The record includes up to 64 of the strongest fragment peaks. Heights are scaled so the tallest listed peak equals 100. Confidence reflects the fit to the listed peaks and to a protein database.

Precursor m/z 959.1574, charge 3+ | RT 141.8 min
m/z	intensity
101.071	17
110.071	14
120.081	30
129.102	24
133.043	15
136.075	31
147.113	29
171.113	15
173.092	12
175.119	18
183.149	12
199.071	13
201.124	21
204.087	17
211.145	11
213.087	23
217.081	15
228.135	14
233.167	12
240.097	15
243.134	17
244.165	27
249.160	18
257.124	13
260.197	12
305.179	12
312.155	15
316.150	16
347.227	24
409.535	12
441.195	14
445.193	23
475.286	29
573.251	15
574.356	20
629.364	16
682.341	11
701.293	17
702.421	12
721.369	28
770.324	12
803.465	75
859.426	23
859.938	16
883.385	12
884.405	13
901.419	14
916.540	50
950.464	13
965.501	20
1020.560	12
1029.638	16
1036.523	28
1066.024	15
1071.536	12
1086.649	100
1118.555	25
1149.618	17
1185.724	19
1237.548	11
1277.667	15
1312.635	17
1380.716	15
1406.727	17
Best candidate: SDLEQQSIDTANTSEAVGLITQVQSLK (0.99)
Mods: none
Molecular formula: C120H203N33O48
Calculated monoisotopic mass: 2874.4458 Da
Precursor mass error: +1.6 ppm
Explained intensity: 42%
Cleavages seen: 15 of 26
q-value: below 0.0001
Protein: Dynein heavy chain, cytoplasmic (DPMN_093307, A0A9D4R1R3)
Residues: 1150-1176
Order taken from the database: S1-L3, Q6-I8, D9-A16
What each peak is:
147.113	y1 +K
260.197	y2 +L
347.227	y3 +S
475.286	y4 +Q
574.356	y5 +V
702.421	y6 +Q
803.465	y7 +T
916.540	y8 +I
1029.638	y9 +L
1086.649	y10 +G
1185.724	y11 +V
316.150	b3 +SDL
445.193	b4 +E
573.251	b5 +Q
901.419	b8 +QSI
129.102	y1-H2O
770.324	b7-H2O
884.405	b8-NH3
228.135	internal AVG
101.071	immonium Q

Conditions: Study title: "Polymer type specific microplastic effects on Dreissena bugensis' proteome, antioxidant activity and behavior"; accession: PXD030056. The sample was sourced from Dreissena rostriformis bugensis. Sample conditions: material: digestive gland. Peptides were generated by digestion with trypsin. Acquisition instrument: Q Exactive HF-X.